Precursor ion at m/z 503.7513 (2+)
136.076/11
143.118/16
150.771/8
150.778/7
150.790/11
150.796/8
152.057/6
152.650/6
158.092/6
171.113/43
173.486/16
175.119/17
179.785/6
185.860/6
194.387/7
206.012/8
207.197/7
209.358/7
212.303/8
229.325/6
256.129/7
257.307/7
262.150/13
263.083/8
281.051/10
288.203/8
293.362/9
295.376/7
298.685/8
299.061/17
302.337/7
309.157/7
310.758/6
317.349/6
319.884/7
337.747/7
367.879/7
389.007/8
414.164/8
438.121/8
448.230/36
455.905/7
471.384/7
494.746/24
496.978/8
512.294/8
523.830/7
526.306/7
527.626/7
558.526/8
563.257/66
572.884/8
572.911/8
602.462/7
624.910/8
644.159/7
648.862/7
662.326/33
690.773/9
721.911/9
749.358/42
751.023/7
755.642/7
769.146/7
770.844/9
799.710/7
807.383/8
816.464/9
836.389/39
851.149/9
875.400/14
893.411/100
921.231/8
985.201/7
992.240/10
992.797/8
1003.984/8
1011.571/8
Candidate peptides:
1. LGSSVDWSR (almost certain, 99%)
PTMs: none | Elemental formula: C43H67N13O15 | Monoisotopic mass: 1005.4880 Da | Precursor mass error: +0.1 ppm | Bonds covered: 8 of 8 | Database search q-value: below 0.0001 | Protein match: valine--tRNA ligase (CHLRE_12g537100v5, A0A2K3D577) | Location: 456-464 | Observed mass: 1005.488 Da | Order taken from the database: none
Identified fragments:
* 175.12 = y1
* 262.15 = y2
* 448.23 = y3
* 563.26 = y4
* 662.33 = y5
* 749.36 = y6
* 836.39 = y7
* 893.41 = y8
* 171.11 = b2
* 158.09 = y1-NH3
* 875.40 = y8-H2O
* 143.12 = a2
* 494.75 = precursor-H2O++

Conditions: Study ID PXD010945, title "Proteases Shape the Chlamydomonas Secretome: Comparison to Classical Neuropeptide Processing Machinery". Sample origin: Chlamydomonas reinhardtii. The sample: material: soluble secretome of mating gametes; extract: SDS-PAGE gel slice, tryptic digest. Cleaved with trypsin. Data acquired on Orbitrap Fusion.